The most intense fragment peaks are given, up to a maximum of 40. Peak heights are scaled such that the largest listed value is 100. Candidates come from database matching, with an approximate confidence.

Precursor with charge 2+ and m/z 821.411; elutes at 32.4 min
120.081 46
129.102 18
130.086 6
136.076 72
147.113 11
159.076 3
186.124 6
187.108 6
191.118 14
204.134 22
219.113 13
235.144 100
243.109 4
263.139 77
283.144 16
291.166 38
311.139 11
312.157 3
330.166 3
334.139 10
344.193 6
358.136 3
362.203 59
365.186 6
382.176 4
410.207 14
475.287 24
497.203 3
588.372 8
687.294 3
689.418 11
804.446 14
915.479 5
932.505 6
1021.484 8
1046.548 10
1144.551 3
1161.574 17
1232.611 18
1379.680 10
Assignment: VYFADNQDTLIASGK
Certainty: 99%
PTMs: none
Chemical formula: C73H112N18O25
Matched intensity: 98%
Backbone bonds with an ion: 13 of 14
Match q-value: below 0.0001
Protein match: Negative modulator of initiation of replication (seqA, B6EHM3)
Position in protein: 118-132
Labelled peaks: y1 (147.113), y2 (204.134), y3 (291.166), y4 (362.203), y5 (475.287), y6 (588.372), y7 (689.418), y8 (804.446), y9 (932.505), y10 (1046.548), y11 (1161.574), y12 (1232.611), y13 (1379.680), b2 (263.139), b3 (410.207), y1-H2O (129.102), y1-NH3 (130.086), y2-H2O (186.124), y2-NH3 (187.108), y4-H2O (344.193), y9-NH3 (915.479), y11-NH3 (1144.551), a2 (235.144), AS internal (159.076), FA-CO internal (191.118), FA internal (219.113), NQ internal (243.109), YF-CO internal (283.144), YF internal (311.139), DTL-H2O internal (312.157), DTL internal (330.166), FAD internal (334.139), DNQ internal (358.136), YFA internal (382.176), YFAD internal (497.203), immonium F (120.081), immonium Y (136.076)

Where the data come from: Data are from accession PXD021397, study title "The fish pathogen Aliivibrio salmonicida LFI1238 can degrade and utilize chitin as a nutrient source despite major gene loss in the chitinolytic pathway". Material from Aliivibrio salmonicida LFI1238 was analysed. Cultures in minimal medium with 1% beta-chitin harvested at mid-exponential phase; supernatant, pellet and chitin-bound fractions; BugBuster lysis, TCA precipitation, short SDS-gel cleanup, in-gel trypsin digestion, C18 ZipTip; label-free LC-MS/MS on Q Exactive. Sample conditions: strain: LFI1238; medium: minimal medium with 1% beta-chitin as sole carbon source; time: mid-exponential phase. Digested with trypsin. Precursors were fragmented using HCD; instrument: Q Exactive.